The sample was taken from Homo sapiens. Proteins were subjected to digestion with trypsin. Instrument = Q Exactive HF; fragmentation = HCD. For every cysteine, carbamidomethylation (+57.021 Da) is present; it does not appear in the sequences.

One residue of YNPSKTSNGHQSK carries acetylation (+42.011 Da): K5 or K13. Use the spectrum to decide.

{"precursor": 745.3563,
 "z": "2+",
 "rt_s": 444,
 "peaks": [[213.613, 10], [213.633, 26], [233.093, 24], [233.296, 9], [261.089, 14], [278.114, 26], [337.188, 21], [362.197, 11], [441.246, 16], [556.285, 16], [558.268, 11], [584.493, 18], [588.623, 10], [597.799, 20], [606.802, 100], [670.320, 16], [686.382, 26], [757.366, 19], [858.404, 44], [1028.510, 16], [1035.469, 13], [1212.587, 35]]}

Compatible with y6 at 670.320, y7 at 757.366 and y8 at 858.404: K5. Not compatible: K13. The site is K5: YNPSK(ac)TSNGHQSK.

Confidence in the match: firm, 99%
Peak labels: y11(2+) = 606.802; y8 = 858.404; y11 = 1212.587; b2 = 278.114; y11-18(2+) = 597.799; y7 = 757.366; y9 = 1028.510; y6 = 670.320; y5 = 556.285; b2-17 = 261.089; y10(2+) = 558.268; y3 = 362.197